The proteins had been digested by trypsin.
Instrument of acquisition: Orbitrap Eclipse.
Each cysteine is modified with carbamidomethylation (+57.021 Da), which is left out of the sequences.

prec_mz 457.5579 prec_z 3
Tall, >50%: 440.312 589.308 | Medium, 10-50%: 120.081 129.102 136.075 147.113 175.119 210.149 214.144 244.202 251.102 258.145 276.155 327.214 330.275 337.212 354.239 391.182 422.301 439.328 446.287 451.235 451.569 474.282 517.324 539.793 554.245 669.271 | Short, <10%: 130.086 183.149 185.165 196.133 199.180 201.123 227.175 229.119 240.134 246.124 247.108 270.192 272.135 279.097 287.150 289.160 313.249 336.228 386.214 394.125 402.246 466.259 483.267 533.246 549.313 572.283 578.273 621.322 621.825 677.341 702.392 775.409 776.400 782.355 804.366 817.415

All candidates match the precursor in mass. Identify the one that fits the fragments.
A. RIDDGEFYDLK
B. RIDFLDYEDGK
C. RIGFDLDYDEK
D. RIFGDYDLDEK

C, which is RIGFDLDYDEK.

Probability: 0.99
Matched peaks: 120.081: F immonium, 129.102: y1-18, 130.086: y1-17, 136.075: Y immonium, 147.113: y1, 201.123: internal DL-28, 229.119: internal DL, 251.102: internal DY-28, 258.145: y2-18, 270.192: b2, 276.155: y2, 279.097: internal DY, 327.214: b3, 391.182: y3, 394.125: internal DYD, 446.287: a4, 474.282: b4, 554.245: y4, 572.283: b5-17, 589.308: b5, 669.271: y5, 702.392: b6, 782.355: y6, 817.415: b7